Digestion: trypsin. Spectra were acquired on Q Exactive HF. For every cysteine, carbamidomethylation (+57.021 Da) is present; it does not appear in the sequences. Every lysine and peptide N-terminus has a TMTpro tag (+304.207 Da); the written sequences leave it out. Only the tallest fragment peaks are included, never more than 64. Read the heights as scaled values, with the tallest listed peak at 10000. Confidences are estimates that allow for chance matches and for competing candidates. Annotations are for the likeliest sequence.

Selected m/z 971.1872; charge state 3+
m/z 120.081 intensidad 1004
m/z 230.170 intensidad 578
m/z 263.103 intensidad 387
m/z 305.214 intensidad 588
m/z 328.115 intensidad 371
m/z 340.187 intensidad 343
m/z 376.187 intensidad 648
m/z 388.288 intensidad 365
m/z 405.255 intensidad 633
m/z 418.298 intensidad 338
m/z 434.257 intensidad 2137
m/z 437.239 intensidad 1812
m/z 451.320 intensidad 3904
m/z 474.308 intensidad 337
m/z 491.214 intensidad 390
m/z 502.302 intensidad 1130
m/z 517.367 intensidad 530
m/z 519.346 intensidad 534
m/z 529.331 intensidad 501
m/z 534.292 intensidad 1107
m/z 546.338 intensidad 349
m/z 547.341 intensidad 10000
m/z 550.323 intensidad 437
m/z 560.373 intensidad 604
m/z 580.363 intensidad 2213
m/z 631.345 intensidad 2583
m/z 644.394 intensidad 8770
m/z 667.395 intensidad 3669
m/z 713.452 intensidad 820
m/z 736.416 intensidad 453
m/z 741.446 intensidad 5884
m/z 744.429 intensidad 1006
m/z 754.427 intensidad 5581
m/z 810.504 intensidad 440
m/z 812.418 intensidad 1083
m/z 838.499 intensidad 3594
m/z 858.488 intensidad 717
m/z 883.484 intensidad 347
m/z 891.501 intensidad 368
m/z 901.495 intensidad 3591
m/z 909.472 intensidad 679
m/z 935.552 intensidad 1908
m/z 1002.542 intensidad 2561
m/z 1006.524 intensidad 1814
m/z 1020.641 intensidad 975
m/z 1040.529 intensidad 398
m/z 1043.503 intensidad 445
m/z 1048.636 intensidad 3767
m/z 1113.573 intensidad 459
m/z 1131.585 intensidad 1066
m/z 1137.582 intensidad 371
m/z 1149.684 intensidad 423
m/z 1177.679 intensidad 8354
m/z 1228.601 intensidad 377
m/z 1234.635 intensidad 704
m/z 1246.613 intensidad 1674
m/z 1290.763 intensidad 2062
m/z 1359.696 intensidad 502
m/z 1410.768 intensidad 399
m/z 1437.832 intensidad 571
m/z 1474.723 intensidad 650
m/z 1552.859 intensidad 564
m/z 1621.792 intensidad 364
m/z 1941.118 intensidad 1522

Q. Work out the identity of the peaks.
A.
| m/z | ion |
|---|---|
| 451.320 | y1 |
| 580.363 | y2 |
| 667.395 | y3 |
| 754.427 | y4 |
| 901.495 | y5 |
| 1002.542 | y6 |
| 1131.585 | y7 |
| 1246.613 | y8 |
| 1359.696 | y9 |
| 1474.723 | y10 |
| 1621.792 | y11 |
| 434.257 | b1 |
| 547.341 | b2 |
| 644.394 | b3 |
| 741.446 | b4 |
| 838.499 | b5 |
| 935.552 | b6 |
| 1048.636 | b7 |
| 1177.679 | b8 |
| 1290.763 | b9 |
| 1437.832 | b10 |
| 1552.859 | b11 |
| 736.416 | y4-H2O |
| 883.484 | y5-H2O |
| 1113.573 | y7-H2O |
| 1228.601 | y8-H2O |
| 529.331 | b2-H2O |
| 519.346 | a2 |
| 713.452 | a4 |
| 810.504 | a5 |
| 1020.641 | a7 |
| 1149.684 | a8 |
| 263.103 | internal FD |
| 340.187 | internal PLE |
| 376.187 | internal LFD |
| 437.239 | internal PPLE |
| 491.214 | internal FDLD |
| 502.302 | internal PPPPL |
| 534.292 | internal PPPLE |
| 550.323 | internal PPLEL |
| 631.345 | internal PPPPLE |
| 120.081 | immonium F |
| 305.214 | tag ion |

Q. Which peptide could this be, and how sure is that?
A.
  ELPPPPLELFDLDETFSSEK	99%

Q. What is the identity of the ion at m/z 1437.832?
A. Ion: b10. m/z: 1437.832. Corresponds to the first 10 residues (ELPPPPLELF), charge 1+.

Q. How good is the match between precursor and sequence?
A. Calc. m/z 971.1873, error -0.1 ppm.